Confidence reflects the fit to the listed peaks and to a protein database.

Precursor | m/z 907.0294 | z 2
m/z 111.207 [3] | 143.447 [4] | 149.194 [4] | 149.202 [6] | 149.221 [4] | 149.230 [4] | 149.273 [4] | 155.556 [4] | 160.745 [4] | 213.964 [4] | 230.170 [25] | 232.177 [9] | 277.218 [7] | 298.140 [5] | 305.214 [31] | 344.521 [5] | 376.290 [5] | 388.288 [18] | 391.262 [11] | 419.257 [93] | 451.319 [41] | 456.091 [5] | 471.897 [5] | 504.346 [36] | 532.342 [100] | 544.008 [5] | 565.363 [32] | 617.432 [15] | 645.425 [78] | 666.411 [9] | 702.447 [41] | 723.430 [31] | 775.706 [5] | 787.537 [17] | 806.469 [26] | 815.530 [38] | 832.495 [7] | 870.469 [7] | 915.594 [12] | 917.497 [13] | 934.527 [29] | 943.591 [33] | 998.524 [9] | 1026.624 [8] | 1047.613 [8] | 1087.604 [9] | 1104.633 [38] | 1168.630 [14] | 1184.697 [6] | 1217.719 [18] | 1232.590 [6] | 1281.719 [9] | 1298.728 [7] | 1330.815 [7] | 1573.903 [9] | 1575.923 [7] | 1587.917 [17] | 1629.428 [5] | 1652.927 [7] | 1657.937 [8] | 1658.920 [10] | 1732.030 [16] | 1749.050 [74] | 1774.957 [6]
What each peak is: 451.32 -> y1 +K(tmtpro), 565.36 -> y2 +N, 666.41 -> y3 +T, 723.43 -> y4 +G, 870.47 -> y5 +M(ox), 998.52 -> y6 +Q, 1168.63 -> y8 +GL, 1281.72 -> y9 +I, 419.26 -> b1 +(tmtpro)-N, 532.34 -> b2 +I, 645.43 -> b3 +I, 702.45 -> b4 +G, 815.53 -> b5 +L, 943.59 -> b6 +Q, 806.47 -> y5-CH4SO, 934.53 -> y6-CH4SO, 1047.61 -> y7-CH4SO, 1104.63 -> y8-CH4SO, 1217.72 -> y9-CH4SO, 1026.62 -> b7-CH4SO, 1184.70 -> b9-CH4SO, 391.26 -> a1, 504.35 -> a2, 617.43 -> a3, 787.54 -> a5, 915.59 -> a6, 305.21 -> intact tag
Peptide call: (tmtpro)-NIIGLQM(ox)GTNK(tmtpro)
Probability: 0.99
Elemental formula: C66[13C]14H139N17[15N]4O23S
Precursor mass error: +1.0 ppm
Share of listed intensity explained: 70%
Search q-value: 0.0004
Organism: Mus musculus
Observed mass: 1812.044 Da

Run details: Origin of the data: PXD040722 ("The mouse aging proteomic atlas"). The sample originates from Mus musculus. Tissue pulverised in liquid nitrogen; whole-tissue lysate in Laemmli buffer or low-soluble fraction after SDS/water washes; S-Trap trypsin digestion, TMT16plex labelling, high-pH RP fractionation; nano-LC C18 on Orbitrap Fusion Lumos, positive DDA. Sample details: strain: C57BL/6J; genotype: wild type; mixed in run: ages 6, 15, 24 and 30 months. Proteolytic enzyme: trypsin. Mass spectrometer used: Orbitrap Fusion Lumos.